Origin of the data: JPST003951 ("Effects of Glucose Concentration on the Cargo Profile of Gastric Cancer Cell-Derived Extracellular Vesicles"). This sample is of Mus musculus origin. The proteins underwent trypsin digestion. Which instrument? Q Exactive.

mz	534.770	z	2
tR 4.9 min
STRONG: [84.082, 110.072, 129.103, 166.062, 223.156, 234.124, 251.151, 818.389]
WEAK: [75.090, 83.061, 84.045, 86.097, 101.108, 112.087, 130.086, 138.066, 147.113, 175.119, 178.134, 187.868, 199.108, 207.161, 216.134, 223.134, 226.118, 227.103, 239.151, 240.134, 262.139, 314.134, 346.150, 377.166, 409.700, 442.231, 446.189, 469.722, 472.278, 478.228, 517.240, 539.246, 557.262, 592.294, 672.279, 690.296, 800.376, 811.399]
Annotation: 147.113 (y(1) +K); 262.139 (y(2) +D); 377.166 (y(3) +D); 592.294 (y(5) +SK); 818.389 (y(7) +PE); 409.700 (y(7) 2+); 478.228 (y(8) 2+ +H); 251.151 (b(2) +LH); 129.103 (y(1)-H2O); 130.086 (y(1)-NH3); 800.376 (y(7)-H2O); 223.156 (a(2)); 199.108 (internal PE-CO); 216.134 (internal SK); 227.103 (internal PE); 314.134 (internal PES); 442.231 (internal PESK); 446.189 (internal SKDD); 672.279 (internal PESKDD); 84.045 (immonium E-H2O); 84.082 (immonium K-NH3); 86.097 (immonium L/I); 101.108 (immonium K); 110.072 (immonium H)
Candidates, best first: {"LHPESKDDK": 0.99}
Calculated mass: 1067.5247 Da
Matched intensity: 71%
Bonds covered: 6 of 8
Species: Mus musculus
Order not shown by the fragments: P3-E4, S5-K6